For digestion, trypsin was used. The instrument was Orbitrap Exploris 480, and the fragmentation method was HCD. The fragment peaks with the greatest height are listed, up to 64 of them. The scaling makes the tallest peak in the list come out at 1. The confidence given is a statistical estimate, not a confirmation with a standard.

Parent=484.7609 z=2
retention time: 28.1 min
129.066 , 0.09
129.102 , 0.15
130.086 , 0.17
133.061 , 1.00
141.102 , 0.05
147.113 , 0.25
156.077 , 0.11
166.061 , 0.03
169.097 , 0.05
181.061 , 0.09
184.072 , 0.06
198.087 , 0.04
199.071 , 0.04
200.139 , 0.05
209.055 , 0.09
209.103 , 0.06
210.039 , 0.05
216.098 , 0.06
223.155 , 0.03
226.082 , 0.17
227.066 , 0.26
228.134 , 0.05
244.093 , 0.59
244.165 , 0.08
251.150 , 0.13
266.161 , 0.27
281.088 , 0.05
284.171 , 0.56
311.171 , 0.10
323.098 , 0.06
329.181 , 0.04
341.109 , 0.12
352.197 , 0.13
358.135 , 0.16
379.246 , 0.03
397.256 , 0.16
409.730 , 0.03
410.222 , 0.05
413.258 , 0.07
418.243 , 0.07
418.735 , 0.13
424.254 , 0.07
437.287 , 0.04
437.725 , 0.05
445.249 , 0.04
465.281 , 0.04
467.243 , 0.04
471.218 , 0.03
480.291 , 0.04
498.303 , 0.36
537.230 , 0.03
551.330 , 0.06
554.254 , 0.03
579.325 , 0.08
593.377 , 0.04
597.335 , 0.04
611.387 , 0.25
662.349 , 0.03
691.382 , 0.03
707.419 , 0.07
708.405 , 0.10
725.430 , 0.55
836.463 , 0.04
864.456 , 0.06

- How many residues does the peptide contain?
  The peptide is 8 residues long.

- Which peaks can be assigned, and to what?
  y1 at 147.113; y2 at 284.171; y3 at 397.256; y4 at 498.303; y5 at 611.387; y6 at 725.430; b2 at 244.093; b3 at 358.135; b4 at 471.218; y1-H2O at 129.102; y1-NH3 at 130.086; y2-H2O at 266.161; y3-H2O at 379.246; y4-H2O at 480.291; y5-H2O at 593.377; y6-H2O at 707.419; y6-NH3 at 708.405; y7-NH3 at 836.463; y7-H2O(2+) at 418.243; y7-NH3(2+) at 418.735; b2-H2O at 226.082; b2-NH3 at 227.066; b3-NH3 at 341.109; b5-H2O at 554.254; a2 at 216.098; internal-NL-CO at 200.139; internal-LH-CO at 223.155; internal-NL at 228.134; internal-LH at 251.150; internal-NLT-H2O at 311.171; internal-NLT at 329.181; internal-TLH at 352.197; internal-LTLH at 465.281

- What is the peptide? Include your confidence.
  1) DQNLTLHK (prob. 99%)

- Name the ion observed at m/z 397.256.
  You are looking at y3 at m/z 397.256, which corresponds to the last 3 residues (LHK), charge 1+.

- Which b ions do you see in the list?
  b2, b3 and b4.

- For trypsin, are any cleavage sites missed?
  The peptide contains none.

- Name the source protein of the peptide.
  NPH3 domain-containing protein (Mp_5g17270, A0AAF6BJA3), residues 500 to 507.